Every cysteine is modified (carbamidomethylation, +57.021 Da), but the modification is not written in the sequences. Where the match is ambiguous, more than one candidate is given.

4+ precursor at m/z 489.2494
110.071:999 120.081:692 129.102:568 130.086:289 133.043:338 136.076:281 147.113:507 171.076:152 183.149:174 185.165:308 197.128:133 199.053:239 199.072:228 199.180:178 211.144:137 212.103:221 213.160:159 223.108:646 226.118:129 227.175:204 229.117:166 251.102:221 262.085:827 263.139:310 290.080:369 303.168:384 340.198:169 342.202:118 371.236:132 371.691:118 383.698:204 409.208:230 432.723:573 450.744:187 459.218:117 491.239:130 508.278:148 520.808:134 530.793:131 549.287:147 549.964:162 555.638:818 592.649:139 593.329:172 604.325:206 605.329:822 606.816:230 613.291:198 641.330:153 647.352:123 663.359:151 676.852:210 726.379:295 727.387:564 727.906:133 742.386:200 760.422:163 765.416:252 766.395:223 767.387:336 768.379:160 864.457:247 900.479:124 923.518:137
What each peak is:
147.113: y_1+ +K
409.208: y_3+ +FD
508.278: y_4+ +V
605.329: y_5+ +P
303.168: y_5++
742.386: y_6+ +H
606.816: y_10++
663.359: y_11++ +L
555.638: y_14+++ +PNK
290.080: b_2+ +CE
129.102: y_1-H2O+
130.086: y_1-NH3+
133.043: a_1+
262.085: a_2+
197.128: int. PV
199.180: int. LL-CO
212.103: int. PN
227.175: int. LL
229.117: int. LD
340.198: int. PNK
110.071: Imm-H
120.081: Imm-F
Best candidate: CEPNKLDELLHPVFDK (confident)
PTMs: only the fixed ones
Molecular formula: C87H136N22O27S
Theoretical neutral mass: 1952.9666 Da
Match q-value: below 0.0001
Observed mass: 1952.968 Da

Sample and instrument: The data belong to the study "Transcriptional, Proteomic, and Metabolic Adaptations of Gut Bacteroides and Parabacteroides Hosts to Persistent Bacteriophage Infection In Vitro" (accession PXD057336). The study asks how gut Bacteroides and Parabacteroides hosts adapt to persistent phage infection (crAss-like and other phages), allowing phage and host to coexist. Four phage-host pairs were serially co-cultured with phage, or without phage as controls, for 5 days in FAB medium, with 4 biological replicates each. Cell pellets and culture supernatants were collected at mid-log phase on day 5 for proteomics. The protease here was trypsin. Spectra were recorded on Orbitrap Exploris 480 using HCD fragmentation.